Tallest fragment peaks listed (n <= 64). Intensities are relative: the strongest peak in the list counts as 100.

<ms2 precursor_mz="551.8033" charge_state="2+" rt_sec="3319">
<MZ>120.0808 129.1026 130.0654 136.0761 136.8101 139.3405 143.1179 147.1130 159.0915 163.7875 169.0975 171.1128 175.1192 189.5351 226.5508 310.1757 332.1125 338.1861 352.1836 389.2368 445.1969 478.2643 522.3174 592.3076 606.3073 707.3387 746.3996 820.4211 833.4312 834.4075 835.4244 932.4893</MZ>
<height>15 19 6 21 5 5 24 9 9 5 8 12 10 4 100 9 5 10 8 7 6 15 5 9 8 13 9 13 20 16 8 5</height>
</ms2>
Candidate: GLVSDELLEK (very strong)
Modifications: none | Precursor mass error: +0.3 ppm | Cleavages seen: 5 of 9 | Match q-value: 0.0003 | Neutral mass: 1101.592 Da | Order taken from the database: G1-L2, D5-L7, L8-E9
Explained peaks: y1 at 147.1130; y3 at 389.2368; y6 at 746.3996; y7 at 833.4312; y8 at 932.4893; b2 at 171.1128; y1-H2O at 129.1026; a2 at 143.1179
Probable second peptide in the scan: GKWYAPMIDNPAYK/3 at m/z 551.94, with y2 at 310.1757; y4 at 478.2643; y5 at 592.3076; b5 at 606.3073; y6 at 707.3387; y7 at 820.4211

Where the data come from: Source species: Fomitopsis pinicola. Digest: trypsin. Instrument | Orbitrap Exploris 480.